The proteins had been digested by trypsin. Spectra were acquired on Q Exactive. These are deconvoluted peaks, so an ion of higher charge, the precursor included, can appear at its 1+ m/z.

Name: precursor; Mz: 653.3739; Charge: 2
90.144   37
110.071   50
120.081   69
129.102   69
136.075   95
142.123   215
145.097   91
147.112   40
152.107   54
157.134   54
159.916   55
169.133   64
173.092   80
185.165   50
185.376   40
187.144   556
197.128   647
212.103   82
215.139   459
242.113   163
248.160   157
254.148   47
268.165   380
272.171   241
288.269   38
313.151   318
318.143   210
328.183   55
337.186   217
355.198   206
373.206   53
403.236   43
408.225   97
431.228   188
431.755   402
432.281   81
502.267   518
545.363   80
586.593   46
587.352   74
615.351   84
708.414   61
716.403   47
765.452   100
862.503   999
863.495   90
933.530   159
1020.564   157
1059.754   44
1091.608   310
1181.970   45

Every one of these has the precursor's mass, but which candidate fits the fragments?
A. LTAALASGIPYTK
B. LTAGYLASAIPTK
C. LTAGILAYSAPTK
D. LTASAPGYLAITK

D, LTASAPGYLAITK.

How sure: 0.99
Identified fragments: 862.503 is y8 | 197.128 is b2-H2O | 187.144 is a2 | 502.267 is int(PGYLA) | 215.139 is b2 | 431.755 is y8++ | 268.165 is b3-H2O | 313.151 is int(SAPG) | 1091.608 is y11 | 318.143 is int(PGY) | 355.198 is b4-H2O | 431.228 is int(PGYL) | 933.530 is y9 | 248.160 is y2 | 1020.564 is y10 | 765.452 is y7 | 136.075 is immonium Y | 145.097 is int(TA-CO) | 615.351 is int(PGYLAI) | 432.281 is y4 | 545.363 is y5 | 173.092 is int(TA) | 129.102 is y1-H2O | 373.206 is b4 | 147.112 is y1